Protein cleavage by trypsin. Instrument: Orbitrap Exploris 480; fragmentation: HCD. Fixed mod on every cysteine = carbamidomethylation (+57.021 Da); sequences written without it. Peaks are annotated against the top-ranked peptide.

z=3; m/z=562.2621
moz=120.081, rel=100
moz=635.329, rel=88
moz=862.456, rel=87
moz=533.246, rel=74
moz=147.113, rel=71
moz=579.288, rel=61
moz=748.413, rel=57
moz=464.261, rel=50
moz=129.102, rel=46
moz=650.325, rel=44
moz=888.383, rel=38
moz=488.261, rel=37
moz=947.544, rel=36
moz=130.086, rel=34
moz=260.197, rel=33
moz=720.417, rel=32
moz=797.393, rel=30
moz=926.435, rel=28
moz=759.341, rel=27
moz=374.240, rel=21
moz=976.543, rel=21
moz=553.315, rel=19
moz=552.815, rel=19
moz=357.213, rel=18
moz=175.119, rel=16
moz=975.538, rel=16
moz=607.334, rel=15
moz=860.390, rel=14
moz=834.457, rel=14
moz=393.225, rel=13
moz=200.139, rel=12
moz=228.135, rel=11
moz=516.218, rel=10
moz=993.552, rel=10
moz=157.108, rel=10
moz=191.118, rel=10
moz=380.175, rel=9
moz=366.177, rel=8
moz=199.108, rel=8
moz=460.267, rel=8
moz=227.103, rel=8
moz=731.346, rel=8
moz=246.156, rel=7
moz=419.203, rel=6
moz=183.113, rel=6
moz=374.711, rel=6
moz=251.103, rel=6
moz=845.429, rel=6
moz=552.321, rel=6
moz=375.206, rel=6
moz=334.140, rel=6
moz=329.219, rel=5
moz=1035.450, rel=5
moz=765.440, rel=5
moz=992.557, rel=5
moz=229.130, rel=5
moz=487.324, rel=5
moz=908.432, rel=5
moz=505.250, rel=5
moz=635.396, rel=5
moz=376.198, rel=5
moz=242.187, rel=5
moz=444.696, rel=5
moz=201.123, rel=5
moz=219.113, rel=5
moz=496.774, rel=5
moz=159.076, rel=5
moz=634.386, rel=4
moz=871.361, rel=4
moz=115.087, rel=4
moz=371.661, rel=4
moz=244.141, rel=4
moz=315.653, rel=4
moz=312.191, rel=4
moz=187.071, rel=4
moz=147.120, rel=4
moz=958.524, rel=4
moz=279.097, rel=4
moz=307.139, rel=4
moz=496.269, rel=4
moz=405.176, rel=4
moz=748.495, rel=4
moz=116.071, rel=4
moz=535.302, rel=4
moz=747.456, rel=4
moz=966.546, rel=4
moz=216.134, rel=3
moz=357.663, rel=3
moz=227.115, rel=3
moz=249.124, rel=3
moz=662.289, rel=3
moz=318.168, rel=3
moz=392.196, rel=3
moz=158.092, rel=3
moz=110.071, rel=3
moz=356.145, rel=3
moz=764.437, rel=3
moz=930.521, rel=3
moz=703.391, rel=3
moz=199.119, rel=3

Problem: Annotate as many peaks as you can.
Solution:
m/z 120.081: immonium F
m/z 157.108: y1-H2O
m/z 158.092: y1-NH3
m/z 175.119: y1
m/z 229.130: y2-NH3
m/z 246.156: y2
m/z 307.139: b5-NH3^2
m/z 315.653: b5^2
m/z 334.140: FAD internal
m/z 356.145: PEE internal
m/z 371.661: b6-NH3^2
m/z 376.198: y3-NH3
m/z 380.175: b6^2
m/z 393.225: y3
m/z 405.176: FADA internal
m/z 419.203: b3
m/z 444.696: b7^2
m/z 464.261: y4
m/z 505.250: a4
m/z 516.218: b4-NH3
m/z 533.246: b4
m/z 579.288: y5
m/z 650.325: y6
m/z 731.346: a6
m/z 759.341: b6
m/z 797.393: y7
m/z 860.390: a7
m/z 871.361: b7-NH3
m/z 888.383: b7
m/z 908.432: y8-H2O
m/z 926.435: y8
m/z 1035.450: b8

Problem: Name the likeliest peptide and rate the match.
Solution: {"FRDNPEEFADAFAR": "99%"}
Probable second peptide in the scan: RSPFFINLK (2+, m/z 561.33): y1 147.113, b2 244.141, y2 260.197, y3 374.240, y4 487.324, b4 488.261, b5 635.329, b6 748.413, b7 862.456, b8 975.538